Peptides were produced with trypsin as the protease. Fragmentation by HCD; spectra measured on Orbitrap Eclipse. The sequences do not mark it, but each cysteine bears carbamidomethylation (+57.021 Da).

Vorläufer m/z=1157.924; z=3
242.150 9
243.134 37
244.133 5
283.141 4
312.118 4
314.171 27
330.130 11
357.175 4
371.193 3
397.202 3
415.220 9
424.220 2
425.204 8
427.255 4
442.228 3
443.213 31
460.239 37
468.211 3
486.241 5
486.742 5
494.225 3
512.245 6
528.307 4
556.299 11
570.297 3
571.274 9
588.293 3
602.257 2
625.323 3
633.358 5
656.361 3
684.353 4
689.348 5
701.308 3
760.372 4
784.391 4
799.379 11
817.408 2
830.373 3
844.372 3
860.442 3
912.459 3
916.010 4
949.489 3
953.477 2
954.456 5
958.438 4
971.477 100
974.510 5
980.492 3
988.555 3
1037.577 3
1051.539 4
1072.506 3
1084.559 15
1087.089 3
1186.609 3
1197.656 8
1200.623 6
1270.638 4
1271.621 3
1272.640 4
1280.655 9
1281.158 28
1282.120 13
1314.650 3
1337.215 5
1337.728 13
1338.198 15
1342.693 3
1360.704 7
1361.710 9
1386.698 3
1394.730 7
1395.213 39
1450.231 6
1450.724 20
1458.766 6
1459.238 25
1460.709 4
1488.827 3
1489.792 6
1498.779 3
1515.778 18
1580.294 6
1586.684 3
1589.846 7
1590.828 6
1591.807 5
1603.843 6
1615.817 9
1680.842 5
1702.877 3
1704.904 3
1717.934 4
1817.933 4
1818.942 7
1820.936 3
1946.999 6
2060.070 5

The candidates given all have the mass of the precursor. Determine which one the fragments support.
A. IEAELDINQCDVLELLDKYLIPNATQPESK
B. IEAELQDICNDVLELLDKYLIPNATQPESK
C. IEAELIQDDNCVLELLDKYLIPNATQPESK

B, that is, IEAELQDICNDVLELLDKYLIPNATQPESK.

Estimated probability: 0.99
Peak identities: 242.150 = LQ internal, 243.134 = b2, 283.141 = PNA internal, 312.118 = EAE-H2O internal, 314.171 = b3, 330.130 = EAE internal, 357.175 = LQD internal, 371.193 = ELQ internal, 415.220 = a4, 425.204 = b4-H2O, 442.228 = y4-H2O, 443.213 = b4, 460.239 = y4, 486.241 = y9²⁺, 486.742 = y9²⁺ isotope, 512.245 = PNATQ internal, 556.299 = b5, 570.297 = y5-H2O, 571.274 = y5-NH3, 588.293 = y5, 656.361 = a6, 684.353 = b6, 689.348 = y6, 760.372 = y7, 799.379 = b7, 912.459 = b8, 953.477 = y9-H2O, 954.456 = y9-NH3, 971.477 = y9, 1072.506 = b9, 1084.559 = y10, 1197.656 = y11, 1200.623 = y21²⁺, 1280.655 = y22²⁺, 1337.215 = y23²⁺, 1342.693 = y12-H2O, 1360.704 = y12, 1361.710 = y12 isotope, 1394.730 = y24²⁺, 1450.231 = y25-NH3²⁺, 1450.724 = y25-NH3²⁺ isotope, 1488.827 = y13, 1603.843 = y14